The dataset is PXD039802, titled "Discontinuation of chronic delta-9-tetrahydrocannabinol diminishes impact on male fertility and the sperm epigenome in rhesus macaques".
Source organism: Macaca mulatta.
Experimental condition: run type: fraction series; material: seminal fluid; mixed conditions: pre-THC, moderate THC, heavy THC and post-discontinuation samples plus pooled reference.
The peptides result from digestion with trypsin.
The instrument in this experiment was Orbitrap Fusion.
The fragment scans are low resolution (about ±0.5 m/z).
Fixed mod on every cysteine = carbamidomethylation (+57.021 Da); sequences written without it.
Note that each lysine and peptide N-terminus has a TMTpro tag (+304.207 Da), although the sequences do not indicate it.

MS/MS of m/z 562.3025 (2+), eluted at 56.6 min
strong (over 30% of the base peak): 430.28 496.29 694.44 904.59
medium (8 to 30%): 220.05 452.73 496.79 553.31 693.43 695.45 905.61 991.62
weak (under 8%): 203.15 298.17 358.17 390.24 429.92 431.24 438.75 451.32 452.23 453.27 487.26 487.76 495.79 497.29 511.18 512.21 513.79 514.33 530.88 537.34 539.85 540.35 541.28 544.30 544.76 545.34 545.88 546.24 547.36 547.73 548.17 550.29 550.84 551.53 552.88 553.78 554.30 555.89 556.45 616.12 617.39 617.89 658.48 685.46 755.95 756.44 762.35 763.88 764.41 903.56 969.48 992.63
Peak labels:
220.05  y2
430.28  y4
694.44  b3
904.59  b5
991.62  b6
553.31  p-H2O(2+)
431.24  y4 M+1
695.45  b3 M+1
905.61  b5 M+1
992.63  b6 M+1
Leading candidate: M[Oxidation]IEPISN (0.90)
Mods: oxidation on M1
Elemental formula: C42[13C]7H83N9[15N]2O16S
Calculated monoisotopic mass: 1122.5916 Da
Precursor error: -1.0 ppm
Residues whose order the peaks leave open: M1-E3, P4-I5